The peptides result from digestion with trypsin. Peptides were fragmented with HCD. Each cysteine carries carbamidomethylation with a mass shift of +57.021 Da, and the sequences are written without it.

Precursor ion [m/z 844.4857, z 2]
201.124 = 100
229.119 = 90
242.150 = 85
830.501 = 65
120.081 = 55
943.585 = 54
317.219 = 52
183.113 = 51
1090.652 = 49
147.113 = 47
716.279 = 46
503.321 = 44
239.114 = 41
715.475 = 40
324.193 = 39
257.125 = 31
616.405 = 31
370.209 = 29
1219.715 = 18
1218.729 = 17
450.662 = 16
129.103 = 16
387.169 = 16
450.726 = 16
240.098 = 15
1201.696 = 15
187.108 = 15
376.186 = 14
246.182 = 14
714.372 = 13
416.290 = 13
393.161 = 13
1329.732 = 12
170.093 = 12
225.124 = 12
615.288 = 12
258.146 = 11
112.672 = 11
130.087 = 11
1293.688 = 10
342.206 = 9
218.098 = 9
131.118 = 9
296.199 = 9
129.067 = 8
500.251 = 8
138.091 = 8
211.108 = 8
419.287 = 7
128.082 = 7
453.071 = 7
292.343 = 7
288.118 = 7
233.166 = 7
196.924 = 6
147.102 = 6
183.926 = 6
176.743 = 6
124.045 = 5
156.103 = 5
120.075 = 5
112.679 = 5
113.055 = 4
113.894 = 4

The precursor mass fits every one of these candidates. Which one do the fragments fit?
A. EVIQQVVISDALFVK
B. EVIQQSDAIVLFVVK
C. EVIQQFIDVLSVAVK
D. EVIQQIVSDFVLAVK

C, which is EVIQQFIDVLSVAVK.

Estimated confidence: 99%
Peak labels:
120.08: imm(F)
129.10: y1-H2O
130.09: y1-NH3
147.11: y1
187.11: int SV
201.12: a2
211.11: b2-H2O
229.12: b2
242.15: int IQ
246.18: y2
257.13: int QQ
258.15: int SVA
317.22: y3
324.19: b3-H2O
342.21: b3
370.21: int IQQ
376.19: int FID
416.29: y4
503.32: y5
616.41: y6
715.48: y7
830.50: y8
943.59: y9
1090.65: y10
1201.70: y11-NH3